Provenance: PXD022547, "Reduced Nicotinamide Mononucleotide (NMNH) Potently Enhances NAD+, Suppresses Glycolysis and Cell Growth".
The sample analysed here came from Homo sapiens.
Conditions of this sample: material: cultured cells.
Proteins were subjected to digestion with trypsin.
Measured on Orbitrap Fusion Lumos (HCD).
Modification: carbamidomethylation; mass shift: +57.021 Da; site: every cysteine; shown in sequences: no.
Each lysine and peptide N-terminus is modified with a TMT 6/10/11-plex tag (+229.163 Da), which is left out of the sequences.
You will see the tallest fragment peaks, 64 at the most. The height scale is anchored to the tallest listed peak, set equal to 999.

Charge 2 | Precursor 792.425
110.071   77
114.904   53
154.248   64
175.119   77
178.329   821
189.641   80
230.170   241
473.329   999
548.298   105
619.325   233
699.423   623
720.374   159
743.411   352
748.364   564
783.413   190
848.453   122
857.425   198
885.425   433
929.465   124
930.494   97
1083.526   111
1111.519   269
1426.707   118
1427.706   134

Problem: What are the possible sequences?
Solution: SSSGAEHPEPK 0.99

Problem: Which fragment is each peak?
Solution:
473.329: y2
699.423: y4
748.364: b6
885.425: b7
1111.519: b9
230.170: cleaved tag
619.325: b5
857.425: a7
783.413: p-H2O++
720.374: a6
1083.526: a9
110.071: Imm-H